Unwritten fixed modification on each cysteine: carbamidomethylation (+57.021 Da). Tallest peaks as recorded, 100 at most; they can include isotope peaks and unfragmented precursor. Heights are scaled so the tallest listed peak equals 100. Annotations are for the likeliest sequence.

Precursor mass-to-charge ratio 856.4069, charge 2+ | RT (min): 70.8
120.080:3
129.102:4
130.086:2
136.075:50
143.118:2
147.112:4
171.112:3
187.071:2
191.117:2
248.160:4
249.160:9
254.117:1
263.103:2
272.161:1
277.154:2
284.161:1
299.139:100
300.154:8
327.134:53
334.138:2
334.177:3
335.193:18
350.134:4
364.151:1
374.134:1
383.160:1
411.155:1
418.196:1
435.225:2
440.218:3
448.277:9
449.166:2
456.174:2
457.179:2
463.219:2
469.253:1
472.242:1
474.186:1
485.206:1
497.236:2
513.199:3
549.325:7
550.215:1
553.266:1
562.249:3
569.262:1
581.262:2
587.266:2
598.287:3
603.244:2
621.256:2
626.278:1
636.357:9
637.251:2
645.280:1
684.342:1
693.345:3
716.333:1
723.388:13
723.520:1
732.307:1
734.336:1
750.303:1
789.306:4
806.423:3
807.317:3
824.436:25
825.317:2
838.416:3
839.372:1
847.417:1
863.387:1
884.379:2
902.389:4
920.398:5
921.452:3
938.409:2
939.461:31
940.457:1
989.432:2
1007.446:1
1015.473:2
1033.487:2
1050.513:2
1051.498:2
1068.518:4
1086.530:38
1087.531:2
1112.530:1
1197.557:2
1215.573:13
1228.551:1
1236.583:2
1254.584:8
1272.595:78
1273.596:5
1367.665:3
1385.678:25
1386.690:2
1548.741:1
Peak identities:
147.112: y1
248.160: y2
335.193: y3
448.277: y4
549.325: y5
636.357: y6
723.388: y7
824.436: y8
939.461: y9
1086.530: y10
1215.573: y11
1272.595: y12
1385.678: y13
693.345: y13^2+
1548.741: y14
327.134: b2
440.218: b3
497.236: b4
626.278: b5
989.432: b8
129.102: y1-H2O
130.086: y1-NH3
806.423: y8-H2O
921.452: y9-H2O
1068.518: y10-H2O
1197.557: y11-H2O
1254.584: y12-H2O
1367.665: y13-H2O
684.342: y13-H2O^2+
299.139: a2
598.287: a5
143.118: internal IG-CO
171.112: internal IG
187.071: internal GE
249.160: internal YI-CO
263.103: internal FD
277.154: internal YI
300.154: internal IGE
334.138: internal GEF
334.177: internal YIG
364.151: internal FDT
449.166: internal GEFD
463.219: internal YIGE
120.080: Imm-F
136.075: Imm-Y
940.457: y9 isotope
1087.531: y10 isotope
1273.596: y12 isotope
1386.690: y13 isotope
Top hit: YYIGEFDTSSTISTK
Probability: 99%
Mods: none
Chemical formula: C77H114N16O28
Matched intensity: 86%
Backbone bonds with an ion: 14 of 14
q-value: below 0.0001
Protein: Cytochrome b5 heme-binding domain-containing protein (KIW84_023866, A0A9D5B8L1)
Location: 120-134
Organism: Pisum sativum
Order not fixed by the main ion series: none

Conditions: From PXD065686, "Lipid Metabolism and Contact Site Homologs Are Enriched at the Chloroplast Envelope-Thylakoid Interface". This one is from Lathyrus oleraceus. Recorded for this sample: material: chloroplast membrane fraction; extract: sucrose gradient membrane fraction, in-gel tryptic digest. Cleaved with trypsin. For these measurements the instrument was Orbitrap Eclipse.